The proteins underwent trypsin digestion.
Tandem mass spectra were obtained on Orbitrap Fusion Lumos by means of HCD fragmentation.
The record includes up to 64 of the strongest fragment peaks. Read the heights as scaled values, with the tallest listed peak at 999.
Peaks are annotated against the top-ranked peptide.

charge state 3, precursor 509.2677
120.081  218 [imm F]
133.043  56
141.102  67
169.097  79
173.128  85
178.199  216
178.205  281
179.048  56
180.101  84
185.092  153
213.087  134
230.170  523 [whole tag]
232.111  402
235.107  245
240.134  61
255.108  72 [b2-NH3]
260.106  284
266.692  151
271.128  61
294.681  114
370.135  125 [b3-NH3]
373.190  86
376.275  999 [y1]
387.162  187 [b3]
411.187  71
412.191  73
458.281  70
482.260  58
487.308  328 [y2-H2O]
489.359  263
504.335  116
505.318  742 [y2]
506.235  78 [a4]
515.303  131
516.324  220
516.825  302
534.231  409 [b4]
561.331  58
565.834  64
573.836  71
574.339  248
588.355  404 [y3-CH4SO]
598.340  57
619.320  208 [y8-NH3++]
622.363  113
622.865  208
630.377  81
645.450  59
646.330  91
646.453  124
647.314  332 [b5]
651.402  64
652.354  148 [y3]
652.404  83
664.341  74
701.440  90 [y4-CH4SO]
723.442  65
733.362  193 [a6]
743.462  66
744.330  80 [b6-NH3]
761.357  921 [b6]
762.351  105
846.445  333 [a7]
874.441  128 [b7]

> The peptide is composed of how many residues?
10 residues long.

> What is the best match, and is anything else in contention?
DRDFLNLM(+15.99)EK(+229.16) (confident)

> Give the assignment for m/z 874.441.
m/z 874.441 is labelled b7, which refers to the first 7 residues (DRDFLNL), charge 1+.

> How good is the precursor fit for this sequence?
Error +0.2 ppm vs. calculated m/z 509.2676.